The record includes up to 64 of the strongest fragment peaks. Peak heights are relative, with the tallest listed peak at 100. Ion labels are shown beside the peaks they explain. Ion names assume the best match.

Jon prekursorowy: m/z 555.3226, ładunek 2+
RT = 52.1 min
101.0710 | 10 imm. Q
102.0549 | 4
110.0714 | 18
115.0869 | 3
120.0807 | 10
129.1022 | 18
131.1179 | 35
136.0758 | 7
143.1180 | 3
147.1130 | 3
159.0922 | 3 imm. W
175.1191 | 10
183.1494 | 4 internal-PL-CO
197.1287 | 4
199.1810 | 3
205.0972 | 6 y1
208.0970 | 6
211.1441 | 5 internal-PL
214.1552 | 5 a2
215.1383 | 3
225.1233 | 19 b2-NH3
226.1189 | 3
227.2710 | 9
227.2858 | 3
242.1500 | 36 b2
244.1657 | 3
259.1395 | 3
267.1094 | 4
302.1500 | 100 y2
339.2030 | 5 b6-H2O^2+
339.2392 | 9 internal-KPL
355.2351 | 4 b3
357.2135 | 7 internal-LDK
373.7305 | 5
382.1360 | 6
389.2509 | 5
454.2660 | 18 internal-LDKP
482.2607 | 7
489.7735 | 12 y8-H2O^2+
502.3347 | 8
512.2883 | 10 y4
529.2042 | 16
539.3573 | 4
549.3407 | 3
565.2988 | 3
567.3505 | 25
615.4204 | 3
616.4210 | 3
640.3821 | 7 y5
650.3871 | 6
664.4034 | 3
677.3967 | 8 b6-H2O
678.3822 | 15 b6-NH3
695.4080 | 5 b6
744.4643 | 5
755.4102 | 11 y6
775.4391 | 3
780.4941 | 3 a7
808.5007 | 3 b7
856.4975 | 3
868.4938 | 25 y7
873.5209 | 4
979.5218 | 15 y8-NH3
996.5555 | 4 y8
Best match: IQLDKPLPW, firm, 99%
PTMs: none
Elemental formula: C54H84N12O13
Calculated mass: 1108.6281 Da
Precursor mass error: +2.3 ppm
Bonds covered: 8 of 8
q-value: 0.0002
Neutral mass: 1108.631 Da
Termini: one end was not made by the enzyme

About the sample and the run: Digestion of the proteins employed trypsin. These are HCD spectra.